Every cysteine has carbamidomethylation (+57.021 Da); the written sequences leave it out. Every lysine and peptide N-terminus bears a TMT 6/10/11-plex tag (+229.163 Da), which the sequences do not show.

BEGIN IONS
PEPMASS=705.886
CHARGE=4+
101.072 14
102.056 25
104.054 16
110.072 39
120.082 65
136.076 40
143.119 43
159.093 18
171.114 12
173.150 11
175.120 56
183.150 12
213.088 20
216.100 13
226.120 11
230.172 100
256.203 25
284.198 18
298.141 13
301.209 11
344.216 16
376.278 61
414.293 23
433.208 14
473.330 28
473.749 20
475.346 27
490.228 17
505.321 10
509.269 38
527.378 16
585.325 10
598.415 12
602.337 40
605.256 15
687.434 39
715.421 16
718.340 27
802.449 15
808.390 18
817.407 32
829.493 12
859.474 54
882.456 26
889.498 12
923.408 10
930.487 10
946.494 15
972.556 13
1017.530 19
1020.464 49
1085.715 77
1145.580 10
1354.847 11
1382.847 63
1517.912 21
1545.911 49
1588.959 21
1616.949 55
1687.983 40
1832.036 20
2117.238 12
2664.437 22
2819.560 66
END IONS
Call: LTINGKPAEYAALPDFLDEER
P(correct): 99%
Mods: only the fixed ones | From protein: Signal peptidase I (lepB, Q0K8N1) | Location: 176-196 | Observed mass: 2819.515 Da
Annotation: immonium E 102.06, immonium F 120.08, immonium Y 136.08, y1 175.12, intact tag 230.17, internal PAE 298.14, y3 433.21, y6 808.39, y7 923.41, y8 1020.46, b6 1085.72, a9 1354.85, b9 1382.85, a10 1517.91, b10 1545.91, a11 1588.96, b11 1616.95, b12 1687.98

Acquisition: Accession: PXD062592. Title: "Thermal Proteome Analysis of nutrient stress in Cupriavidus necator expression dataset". The sample derives from Cupriavidus necator H16. The enzyme used for digestion was trypsin. Source instrument: Q Exactive. Fragment peaks have been charge-reduced to 1+ wherever their charge could be determined.